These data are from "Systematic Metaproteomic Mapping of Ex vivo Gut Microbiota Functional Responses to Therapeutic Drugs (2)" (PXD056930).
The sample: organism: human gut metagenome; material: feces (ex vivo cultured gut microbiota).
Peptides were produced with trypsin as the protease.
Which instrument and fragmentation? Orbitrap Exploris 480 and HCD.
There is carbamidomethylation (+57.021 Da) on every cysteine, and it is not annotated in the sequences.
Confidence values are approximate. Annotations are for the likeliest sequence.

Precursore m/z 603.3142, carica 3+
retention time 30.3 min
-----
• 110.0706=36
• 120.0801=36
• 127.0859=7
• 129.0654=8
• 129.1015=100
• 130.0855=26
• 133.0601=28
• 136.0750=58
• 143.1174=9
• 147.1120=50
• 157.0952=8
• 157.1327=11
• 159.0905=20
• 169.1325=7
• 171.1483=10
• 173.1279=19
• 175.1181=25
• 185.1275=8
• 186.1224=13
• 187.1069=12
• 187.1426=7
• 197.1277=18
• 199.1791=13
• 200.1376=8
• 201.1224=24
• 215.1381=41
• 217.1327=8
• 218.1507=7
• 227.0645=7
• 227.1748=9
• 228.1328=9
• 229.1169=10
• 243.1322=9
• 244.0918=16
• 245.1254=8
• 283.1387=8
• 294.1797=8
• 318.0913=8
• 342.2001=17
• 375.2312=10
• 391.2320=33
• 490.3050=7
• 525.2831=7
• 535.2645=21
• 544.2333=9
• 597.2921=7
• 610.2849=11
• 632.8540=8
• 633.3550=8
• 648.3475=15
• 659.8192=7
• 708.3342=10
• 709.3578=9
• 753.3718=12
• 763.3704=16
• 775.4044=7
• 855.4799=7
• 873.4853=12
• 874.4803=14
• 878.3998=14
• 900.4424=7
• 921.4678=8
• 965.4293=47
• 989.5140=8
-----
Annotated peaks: 147.11 [y1+], 294.18 [y2+], 391.23 [y3+], 490.31 [y4+], 632.85 [y11++], 244.09 [b2+], 544.23 [b5+], 610.28 [b11++], 659.82 [b12++], 709.36 [b13++], 129.10 [y1-H2O+], 130.09 [y1-NH3+], 227.06 [b2-NH3+], 110.07 [immonium H], 120.08 [immonium F], 633.36 [y11++ isotope]
Matches:
#1 DQGKDPAQLEHVVPFK - high, 99%
Mods: none
Theoretical neutral mass: 1806.9264 Da
Intensity explained: 36%
Bond coverage: 7 of 15
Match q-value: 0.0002